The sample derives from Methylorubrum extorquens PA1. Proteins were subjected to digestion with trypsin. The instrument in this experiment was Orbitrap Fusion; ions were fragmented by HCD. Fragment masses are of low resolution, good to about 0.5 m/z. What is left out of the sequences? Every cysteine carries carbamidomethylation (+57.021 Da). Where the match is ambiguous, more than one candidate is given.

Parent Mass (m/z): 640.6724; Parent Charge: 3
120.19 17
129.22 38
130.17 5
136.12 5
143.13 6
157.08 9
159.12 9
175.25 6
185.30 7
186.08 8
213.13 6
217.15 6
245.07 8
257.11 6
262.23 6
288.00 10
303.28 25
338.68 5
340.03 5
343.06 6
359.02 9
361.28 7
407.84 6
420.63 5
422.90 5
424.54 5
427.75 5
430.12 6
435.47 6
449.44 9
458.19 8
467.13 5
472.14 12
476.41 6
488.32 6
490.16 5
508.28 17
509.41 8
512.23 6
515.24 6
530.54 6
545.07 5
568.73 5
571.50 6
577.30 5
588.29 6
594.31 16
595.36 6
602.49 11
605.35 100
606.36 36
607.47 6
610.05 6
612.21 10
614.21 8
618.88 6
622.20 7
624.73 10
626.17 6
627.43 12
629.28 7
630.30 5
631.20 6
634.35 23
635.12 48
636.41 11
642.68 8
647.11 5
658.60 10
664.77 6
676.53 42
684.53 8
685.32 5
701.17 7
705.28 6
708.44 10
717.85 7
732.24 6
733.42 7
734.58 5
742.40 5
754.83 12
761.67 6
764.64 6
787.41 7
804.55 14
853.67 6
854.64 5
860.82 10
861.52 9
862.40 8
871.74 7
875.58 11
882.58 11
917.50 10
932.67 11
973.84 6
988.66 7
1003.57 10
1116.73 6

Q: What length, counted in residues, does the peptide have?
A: It contains 19 residues.

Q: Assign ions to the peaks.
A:
120.19: imm. F
129.22: a2
157.08: b2
175.25: y1
262.23: y2
303.28: y5^2 or b6^2
361.28: y3
458.19: b5
508.28: y4
530.54: b11^2
594.31: y12^2
605.35: y5 or b6
635.12: prec-H2O^3
658.60: b14^2 or y13^2
676.53: y6
732.24: y14^2
733.42: b7
804.55: y7 or b8
861.52: y8
882.58: y17^2
917.50: b9
932.67: y9
988.66: b10
1003.57: y10

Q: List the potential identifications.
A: GVDDAFKAIAAGQAPFVSR
ID confidence: 99%

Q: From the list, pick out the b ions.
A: b2, b5, b7, b9, b10 and b11.

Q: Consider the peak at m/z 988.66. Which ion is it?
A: mz=988.66; ion=b10; description=the first 10 residues (GVDDAFKAIA), charge 1+

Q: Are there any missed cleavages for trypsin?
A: Yes; the enzyme missed 1, after K7.